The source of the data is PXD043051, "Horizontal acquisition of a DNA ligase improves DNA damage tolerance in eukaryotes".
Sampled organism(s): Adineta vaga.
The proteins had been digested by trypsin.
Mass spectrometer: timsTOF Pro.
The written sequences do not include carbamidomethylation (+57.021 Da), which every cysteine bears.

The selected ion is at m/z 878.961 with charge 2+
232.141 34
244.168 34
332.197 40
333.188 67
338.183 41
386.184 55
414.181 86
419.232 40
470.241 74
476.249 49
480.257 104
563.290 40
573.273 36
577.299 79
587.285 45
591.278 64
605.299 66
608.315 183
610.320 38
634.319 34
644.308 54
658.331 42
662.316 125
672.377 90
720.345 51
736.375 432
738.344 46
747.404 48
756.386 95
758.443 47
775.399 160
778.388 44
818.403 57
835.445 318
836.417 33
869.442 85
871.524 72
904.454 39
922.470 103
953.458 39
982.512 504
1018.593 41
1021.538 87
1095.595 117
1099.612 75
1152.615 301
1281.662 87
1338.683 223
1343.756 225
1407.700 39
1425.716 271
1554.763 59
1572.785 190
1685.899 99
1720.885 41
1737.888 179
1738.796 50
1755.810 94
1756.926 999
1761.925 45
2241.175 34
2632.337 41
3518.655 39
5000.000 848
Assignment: ALFSGEGLFVQQFTGR
Reliability: very strong, 99%
Modified residues: none
Chemical formula: C81H121N21O23
Calculated monoisotopic mass: 1755.8944 Da
Intensity explained: 50%
Measured neutral mass: 1755.907 Da
Order not shown by the fragments: A1-L2, G15-R16
Assignments:
982.512,y8
736.375,y6
835.445,y7
1152.615,y10
1425.716,y13
1338.683,y12
1572.785,y14
608.315,y5
775.399,b8
662.316,b7
1095.595,y9
480.257,y4
922.470,b9
1021.538,b10
1281.662,y11
577.299,a6
333.188,y3
605.299,b6
1554.763,y14-H2O
644.308,b7-H2O
476.249,b5
747.404,a8
587.285,b6-H2O
778.388,y14-NH3²⁺
419.232,b4
332.197,b3
1407.700,b13-NH3
904.454,b9-H2O
634.319,a7
232.141,y2